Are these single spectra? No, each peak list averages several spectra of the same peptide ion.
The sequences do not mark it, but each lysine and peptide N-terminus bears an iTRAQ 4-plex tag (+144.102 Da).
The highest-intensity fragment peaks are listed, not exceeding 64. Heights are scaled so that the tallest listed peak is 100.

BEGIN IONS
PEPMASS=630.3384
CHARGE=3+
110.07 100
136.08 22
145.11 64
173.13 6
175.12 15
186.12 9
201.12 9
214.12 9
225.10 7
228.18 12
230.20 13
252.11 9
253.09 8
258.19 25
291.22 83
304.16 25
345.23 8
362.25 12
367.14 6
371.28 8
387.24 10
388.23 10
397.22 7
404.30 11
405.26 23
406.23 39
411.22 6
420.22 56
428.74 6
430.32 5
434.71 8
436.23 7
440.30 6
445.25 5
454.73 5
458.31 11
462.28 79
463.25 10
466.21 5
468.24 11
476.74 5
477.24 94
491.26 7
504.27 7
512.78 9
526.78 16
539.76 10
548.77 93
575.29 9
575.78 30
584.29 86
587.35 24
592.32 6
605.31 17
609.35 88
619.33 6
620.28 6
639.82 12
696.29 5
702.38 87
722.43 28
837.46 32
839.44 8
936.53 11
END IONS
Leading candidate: ISIEDHNVDIFGNK
Confidence in the match: near certain
Also possible: -
Calculated mass: 1887.9934 Da; Intensity explained: 75%; Cleavages seen: 13 of 13; Stretches of unproven order: none
Fragment assignments: 110.07 (imm(H)), 145.11 (cleaved tag), 173.13 (internal SI-CO), 186.12 (internal NV-CO), 201.12 (internal SI), 214.12 (internal NV), 225.10 (internal DH-CO), 230.20 (a1), 252.11 (internal HN), 253.09 (internal DH), 258.19 (b1), 291.22 (y1), 345.23 (b2), 367.14 (internal DHN), 388.23 (y2-NH3), 405.26 (y2), 411.22 (b6-H2O^2+), 420.22 (b6^2+), 430.32 (a3), 440.30 (b3-H2O), 445.25 (y3-NH3), 458.31 (b3), 462.28 (y3), 466.21 (internal DHNV), 468.24 (b7-H2O^2+), 477.24 (b7^2+), 526.78 (b8^2+), 575.29 (b9-H2O^2+), 575.78 (b9-NH3^2+), 584.29 (b9^2+), 587.35 (b4), 592.32 (y4-NH3), 609.35 (y4), 702.38 (b5), 722.43 (y5), 837.46 (y6), 839.44 (b6), 936.53 (y7)

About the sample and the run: The sample derives from Plasmodium falciparum. Fragmentation by HCD.